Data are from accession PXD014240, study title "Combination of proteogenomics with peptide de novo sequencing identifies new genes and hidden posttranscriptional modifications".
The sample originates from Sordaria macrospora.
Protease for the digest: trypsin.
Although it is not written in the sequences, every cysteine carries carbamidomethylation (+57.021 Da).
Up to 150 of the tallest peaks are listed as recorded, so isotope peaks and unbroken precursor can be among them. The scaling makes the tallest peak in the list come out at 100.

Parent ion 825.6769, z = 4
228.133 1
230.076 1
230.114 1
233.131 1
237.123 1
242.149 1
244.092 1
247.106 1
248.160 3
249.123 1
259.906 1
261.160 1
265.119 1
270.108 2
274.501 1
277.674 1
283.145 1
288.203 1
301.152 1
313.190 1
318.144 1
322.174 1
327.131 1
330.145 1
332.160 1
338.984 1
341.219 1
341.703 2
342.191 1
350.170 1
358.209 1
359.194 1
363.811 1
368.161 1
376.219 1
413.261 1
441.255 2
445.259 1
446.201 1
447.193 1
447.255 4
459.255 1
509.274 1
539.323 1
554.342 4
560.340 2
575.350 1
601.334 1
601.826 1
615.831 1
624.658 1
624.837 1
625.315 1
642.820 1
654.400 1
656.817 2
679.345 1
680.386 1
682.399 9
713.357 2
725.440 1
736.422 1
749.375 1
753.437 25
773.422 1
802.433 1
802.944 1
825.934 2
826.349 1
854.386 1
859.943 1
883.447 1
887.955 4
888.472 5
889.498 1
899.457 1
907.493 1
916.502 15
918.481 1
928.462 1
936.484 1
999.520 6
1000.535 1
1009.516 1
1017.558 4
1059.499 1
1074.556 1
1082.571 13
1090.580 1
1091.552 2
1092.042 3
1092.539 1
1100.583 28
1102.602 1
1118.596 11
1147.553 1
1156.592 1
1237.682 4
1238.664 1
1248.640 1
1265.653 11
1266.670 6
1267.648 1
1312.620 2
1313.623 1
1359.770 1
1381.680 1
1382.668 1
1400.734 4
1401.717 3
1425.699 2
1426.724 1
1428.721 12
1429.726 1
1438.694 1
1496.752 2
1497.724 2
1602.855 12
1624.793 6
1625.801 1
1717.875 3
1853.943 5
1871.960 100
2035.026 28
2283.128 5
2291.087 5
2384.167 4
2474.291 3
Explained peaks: 248.160 = y2 +TK, 376.219 = y3 +Q, 447.255 = y4 +A, 560.340 = y5 +L, 1359.770 = y12, 680.386 = y12²⁺, 773.422 = y14²⁺ +GE, 1602.855 = y15 +G, 1717.875 = y16 +D, 887.955 = y17²⁺ +G, 1871.960 = y18 +P, 936.484 = y18²⁺, 624.658 = y18³⁺, 2035.026 = y19 +Y, 1091.552 = y20²⁺ +F, 2283.128 = y21 +T, 2384.167 = y22 +T, 342.191 = b3 +RGQ, 441.255 = b4 +V, 554.342 = b5 +L, 277.674 = b5²⁺, 682.399 = b6 +Q, 341.703 = b6²⁺, 753.437 = b7 +A, 916.502 = b8 +Y, 1017.558 = b9 +T, 509.274 = b9²⁺, 1118.596 = b10 +T, 1265.653 = b11 +F, 1428.721 = b12 +Y, 358.209 = y3-H2O, 359.194 = y3-NH3, 1853.943 = y18-H2O, 1009.516 = y19-NH3²⁺, 1100.583 = b10-H2O, 1248.640 = b11-NH3, 413.261 = a4, 654.400 = a6, 725.440 = a7, 1400.734 = a12, 228.133 = int QV, 230.076 = int GDG, 230.114 = int QT, 237.123 = int YT-CO, 242.149 = int LQ, 244.092 = int GGE, 247.106 = int YT-H2O, 249.123 = int TF, 261.160 = int FL, 265.119 = int YT, 270.108 = int PGD, 301.152 = int AQT, 318.144 = int YPG, 327.131 = int PGDG, 332.160 = int TTF-H2O, 341.219 = int QVL, 350.170 = int TTF, 1429.726 = b12 isotope
First choice: RGQVLQAYTTFYPGDGGEGQRPTFLLAQTK, 0.99
PTMs: none
Monoisotopic mass: 3298.6735 Da
Mass error: +1.5 ppm
Share of listed intensity explained: 76%
Protein match: White collar 1 protein (SMACR_03527, A0A8S8ZZF4)
Precursor neutral mass: 3298.678 Da